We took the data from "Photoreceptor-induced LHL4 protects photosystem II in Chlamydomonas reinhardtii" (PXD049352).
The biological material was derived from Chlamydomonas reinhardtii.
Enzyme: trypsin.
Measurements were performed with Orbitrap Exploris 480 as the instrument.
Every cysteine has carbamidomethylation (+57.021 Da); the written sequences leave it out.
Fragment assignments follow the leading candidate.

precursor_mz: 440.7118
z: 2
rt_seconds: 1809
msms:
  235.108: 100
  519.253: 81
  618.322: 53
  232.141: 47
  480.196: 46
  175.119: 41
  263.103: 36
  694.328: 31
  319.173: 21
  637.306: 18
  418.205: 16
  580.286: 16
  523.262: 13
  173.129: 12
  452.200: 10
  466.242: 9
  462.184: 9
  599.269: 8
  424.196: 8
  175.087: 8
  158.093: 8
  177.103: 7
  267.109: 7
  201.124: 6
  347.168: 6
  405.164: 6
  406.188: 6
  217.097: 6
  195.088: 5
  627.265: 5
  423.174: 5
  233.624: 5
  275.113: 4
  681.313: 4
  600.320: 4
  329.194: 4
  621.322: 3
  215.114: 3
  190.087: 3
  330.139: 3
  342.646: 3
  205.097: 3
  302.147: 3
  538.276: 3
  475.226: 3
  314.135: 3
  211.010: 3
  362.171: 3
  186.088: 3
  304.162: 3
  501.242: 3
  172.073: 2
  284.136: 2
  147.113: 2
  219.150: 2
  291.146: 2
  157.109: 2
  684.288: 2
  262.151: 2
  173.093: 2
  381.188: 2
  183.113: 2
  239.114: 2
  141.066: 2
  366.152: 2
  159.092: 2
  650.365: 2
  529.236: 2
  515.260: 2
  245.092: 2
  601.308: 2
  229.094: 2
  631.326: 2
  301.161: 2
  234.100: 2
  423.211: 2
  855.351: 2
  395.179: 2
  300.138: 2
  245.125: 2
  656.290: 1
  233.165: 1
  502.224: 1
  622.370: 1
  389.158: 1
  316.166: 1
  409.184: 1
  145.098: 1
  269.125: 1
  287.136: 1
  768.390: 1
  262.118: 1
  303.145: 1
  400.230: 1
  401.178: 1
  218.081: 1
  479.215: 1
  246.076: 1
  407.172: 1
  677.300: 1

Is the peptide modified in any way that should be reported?
Modifications to report: none.

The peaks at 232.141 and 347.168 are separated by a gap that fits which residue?
The difference is 115.027, which corresponds to aspartate (D), residue mass 115.027.

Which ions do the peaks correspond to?
175.12 is y1 +R | 232.14 is y2 +G | 347.17 is y3 +D | 418.21 is y4 +A | 519.25 is y5 +T | 618.32 is y6 +V | 263.10 is b2 +DF | 362.17 is b3 +V | 157.11 is y1-H2O | 158.09 is y1-NH3 | 215.11 is y2-NH3 | 330.14 is y3-NH3 | 401.18 is y4-NH3 | 501.24 is y5-H2O | 502.22 is y5-NH3 | 245.09 is b2-H2O | 235.11 is a2 | 145.10 is int. TA-CO | 173.09 is int. TA | 173.13 is int. VT-CO | 183.11 is int. VT-H2O | 201.12 is int. VT

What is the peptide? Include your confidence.
DFVTADGR - very high
Probably co-isolated: HGGGGGGFGGGGFGSR (3+), giving 195.09 is b2 | 262.15 is y2 | 319.17 is y3 | 366.15 is b5 | 423.17 is b6 | 466.24 is y4 | 480.20 is b7 | 523.26 is y5 | 580.29 is y6 | 627.27 is b8 | 637.31 is y7 | 684.29 is b9 | 694.33 is y8 | 855.35 is b12